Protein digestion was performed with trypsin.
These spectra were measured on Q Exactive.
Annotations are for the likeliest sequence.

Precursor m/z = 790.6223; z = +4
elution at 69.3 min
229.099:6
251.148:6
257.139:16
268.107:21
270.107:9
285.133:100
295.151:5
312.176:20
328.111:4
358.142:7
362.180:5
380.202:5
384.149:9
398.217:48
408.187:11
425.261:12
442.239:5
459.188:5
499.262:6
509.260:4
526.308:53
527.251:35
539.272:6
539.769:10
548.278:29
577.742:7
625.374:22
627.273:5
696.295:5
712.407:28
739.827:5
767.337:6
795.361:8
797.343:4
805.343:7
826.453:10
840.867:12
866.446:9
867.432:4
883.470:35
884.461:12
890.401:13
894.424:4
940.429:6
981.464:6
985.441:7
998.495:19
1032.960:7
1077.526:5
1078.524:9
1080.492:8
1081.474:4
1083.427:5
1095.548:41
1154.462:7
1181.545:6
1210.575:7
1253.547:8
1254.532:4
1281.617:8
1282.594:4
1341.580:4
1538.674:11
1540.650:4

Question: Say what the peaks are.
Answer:
y2 +HR	312.176
y3 +I	425.261
y4 +T	526.308
y5 +V	625.374
y6 +S	712.407
y7 +N	826.453
y8 +G	883.470
y8^2	442.239
y9 +D	998.495
y10 +P	1095.548
y10^2	548.278
y11 +D	1210.575
y12 +A	1281.617
b2 +FH	285.133
b3 +L	398.217
b8	985.441
b11 +PVC(cam)	1341.580
b12^2 +H	739.827
b13^2 +M	805.343
b14^2 +A	840.867
b15^2 +V	890.401
b18^2 +VAD	1032.960
y2-NH3	295.151
y8-NH3	866.446
y9-NH3	981.464
y10-NH3	1078.524
y10-H2O^2	539.272
y10-NH3^2	539.769
b3-H2O	380.202
a2	257.139
internal-PM	229.099
internal-HL	251.148
internal-PDG	270.107
internal-DPD	328.111
internal-EPM	358.142
internal-PDGN	384.149
internal-PMET	459.188
internal-PVC(cam)HMA	696.295

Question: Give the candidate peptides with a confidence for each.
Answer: {"FHLEPMETPVC(cam)HMAVVADPDGNSVTIHR": "99%"}

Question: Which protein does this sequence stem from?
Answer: Putative Lactoylglutathione lyase (NITMOv2_0453, A0A0K2G7P0), residues 91 to 118.

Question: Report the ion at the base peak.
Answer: mz=285.133; ion=b2; description=the first 2 residues (FH), charge 1+